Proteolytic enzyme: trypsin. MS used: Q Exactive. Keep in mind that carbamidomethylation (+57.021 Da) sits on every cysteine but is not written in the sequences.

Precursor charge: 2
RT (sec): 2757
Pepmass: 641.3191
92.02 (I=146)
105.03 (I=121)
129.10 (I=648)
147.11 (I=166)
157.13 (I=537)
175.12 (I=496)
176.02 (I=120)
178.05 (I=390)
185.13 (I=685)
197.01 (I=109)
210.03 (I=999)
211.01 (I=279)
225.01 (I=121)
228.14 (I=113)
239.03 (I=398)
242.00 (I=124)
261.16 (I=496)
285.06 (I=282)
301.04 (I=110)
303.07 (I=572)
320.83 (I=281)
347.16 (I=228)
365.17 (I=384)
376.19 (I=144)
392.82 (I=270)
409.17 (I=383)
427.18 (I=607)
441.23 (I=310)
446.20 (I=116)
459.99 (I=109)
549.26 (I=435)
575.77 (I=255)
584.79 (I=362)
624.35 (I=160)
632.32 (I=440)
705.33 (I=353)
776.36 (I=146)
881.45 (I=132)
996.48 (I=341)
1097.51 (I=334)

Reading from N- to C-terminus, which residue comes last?
Lysine (K)

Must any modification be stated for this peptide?
Yes, it bears deamidation on N4.

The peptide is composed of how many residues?
12 amino acid residues.

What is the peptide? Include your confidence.
* IATN[+0.9840]DKYVDGGK (near certain)

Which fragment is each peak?
129.10 (y1-H2O), 147.11 (y1), 157.13 (a2), 185.13 (b2), 261.16 (y3), 376.19 (y4), 441.23 (y8++), 549.26 (y10++), 575.77 (y11-H2O++), 584.79 (y11++), 632.32 (parent-H2O++), 881.45 (y8), 996.48 (y9), 1097.51 (y10)